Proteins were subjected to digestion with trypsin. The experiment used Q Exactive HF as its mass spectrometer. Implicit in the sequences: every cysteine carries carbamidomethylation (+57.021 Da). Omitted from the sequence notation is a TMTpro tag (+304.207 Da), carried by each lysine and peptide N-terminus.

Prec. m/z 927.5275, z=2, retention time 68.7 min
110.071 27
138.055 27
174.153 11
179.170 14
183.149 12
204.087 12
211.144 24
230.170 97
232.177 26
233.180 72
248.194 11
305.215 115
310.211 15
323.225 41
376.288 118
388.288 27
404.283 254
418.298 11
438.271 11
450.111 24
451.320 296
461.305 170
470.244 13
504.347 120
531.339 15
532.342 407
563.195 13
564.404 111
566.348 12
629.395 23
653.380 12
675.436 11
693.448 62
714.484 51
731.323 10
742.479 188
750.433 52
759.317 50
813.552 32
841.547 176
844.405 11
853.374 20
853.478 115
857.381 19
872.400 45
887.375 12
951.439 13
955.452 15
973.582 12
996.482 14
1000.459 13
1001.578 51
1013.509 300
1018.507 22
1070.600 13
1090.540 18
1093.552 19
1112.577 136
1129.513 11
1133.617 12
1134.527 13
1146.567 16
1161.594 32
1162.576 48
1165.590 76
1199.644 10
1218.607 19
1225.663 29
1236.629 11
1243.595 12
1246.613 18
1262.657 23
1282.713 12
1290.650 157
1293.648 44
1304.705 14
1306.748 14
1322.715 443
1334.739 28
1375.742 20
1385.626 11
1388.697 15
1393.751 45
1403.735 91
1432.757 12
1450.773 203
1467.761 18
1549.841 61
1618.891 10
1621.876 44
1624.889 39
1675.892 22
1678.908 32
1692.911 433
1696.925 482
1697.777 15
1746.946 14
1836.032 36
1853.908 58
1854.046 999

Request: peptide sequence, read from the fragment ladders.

At charge 2+, a precursor m/z of 927.5275 gives a neutral mass of 1853.040 Da.

Reading from the C-terminal end, the y series starts at water plus a proton (19.018):
y1 451.320: +432.302 = K(+304.21)
y2 564.404: +113.084 = L/I
y3 693.448: +129.044 = E
y4 853.478: +160.030 = C(+57.02)
y5 1013.509: +160.031 = C(+57.02)
y6 1112.577: +99.068 = V
y7 1225.663: +113.086 = L/I
y8 1322.715: +97.052 = P
y9 1393.751: +71.036 = A
y10 1450.773: +57.022 = G
MH+ exceeds the last y ion by 403.27, corresponding to V with the terminal +304.21

b series, read from the N-terminus, beginning at a proton (1.007):
b1 404.283: +403.276 = V with the terminal +304.21
b2 461.305: +57.022 = G
b3 532.342: +71.037 = A
b4 629.395: +97.053 = P
b5 742.479: +113.084 = L/I
b6 841.547: +99.068 = V
b7 1001.578: +160.031 = C(+57.02)
b9 1290.650: +289.072 = a gap consistent with C(+57.02) + E
b10 1403.735: +113.085 = L/I
Beyond the last b ion, up to the whole peptide (MH+, less water): 432.30 = K(+304.21)

Spectrum assigned to VGAPLVCCEIK (calc. 1853.040 Da). The masses do not tell L from I, so that choice is not read from the ladders.

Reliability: confident, 99%
Annotation:
  1854.046 precursor
  1322.715 y8
  532.342 b3
  1013.509 y5
  451.320 y1
  404.283 b1
  1450.773 y10
  742.479 b5
  841.547 b6
  461.305 b2
  1290.650 b9
  1112.577 y6
  504.347 a3
  376.288 a1
  305.215 tag ion
  853.478 y4
  564.404 y2
  1403.735 b10
  693.448 y3
  714.484 a5
  1001.578 b7
  759.317 internal PLVCCE
  1393.751 y9
  813.552 a6
  1225.663 y7
  211.144 internal PL
  450.111 internal CCE
  629.395 b4
  1262.657 a9
  1375.742 y9-H2O
  310.211 internal PLV
  996.482 y5-NH3
  1304.705 y8-H2O
  563.195 internal CCEI
  470.244 internal PLVC
  973.582 a7
  1432.757 y10-H2O
  183.149 internal PL-CO
  675.436 y3-H2O